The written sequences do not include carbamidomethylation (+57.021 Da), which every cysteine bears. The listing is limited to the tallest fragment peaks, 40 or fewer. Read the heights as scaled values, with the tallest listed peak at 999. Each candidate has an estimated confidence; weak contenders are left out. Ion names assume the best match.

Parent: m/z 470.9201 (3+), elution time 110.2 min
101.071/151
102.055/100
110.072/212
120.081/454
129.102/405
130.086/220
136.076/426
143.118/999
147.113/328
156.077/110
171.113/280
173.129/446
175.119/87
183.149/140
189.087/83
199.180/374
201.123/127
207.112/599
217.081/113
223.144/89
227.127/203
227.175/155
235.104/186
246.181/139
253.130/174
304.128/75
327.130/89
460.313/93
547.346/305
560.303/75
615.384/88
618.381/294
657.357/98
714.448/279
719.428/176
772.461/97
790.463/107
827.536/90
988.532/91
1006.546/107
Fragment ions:
102.055	immonium E
120.081	immonium F
129.102	y1-H2O
130.086	y1-NH3
143.118	a2
147.113	y1
171.113	b2
173.129	int LS-CO
189.087	int ST
201.123	int LS
217.081	int SE
246.181	y2
460.313	y4
547.346	y5
618.381	y6
719.428	y7
772.461	y8-H2O
790.463	y8
988.532	y10-H2O
1006.546	y10
Candidates: {"GLSFSEATASTLVK": 0.99}
Calculated mass: 1409.7402 Da; Mass error: -1.2 ppm; Share of listed intensity explained: 57%; Backbone bonds with an ion: 9 of 13; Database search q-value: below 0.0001; From protein: Gamma-adducin (Add3, Q9QYB5); Species: Mus musculus; Observed mass: 1409.738 Da; Order not fixed by the main ion series: G1-L2, S3-F4, S5-E6, T11-L12

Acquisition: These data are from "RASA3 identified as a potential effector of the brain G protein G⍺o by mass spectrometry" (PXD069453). Sample organism: Mus musculus. The sample: material: whole brain lysate immunoprecipitate; treatment: anti-Gαo IP, GTPγS; dose: 100 µM nucleotide; extract: gel plug in-gel tryptic digest. The digest was prepared with trypsin. The measurements were made on Q Exactive Plus.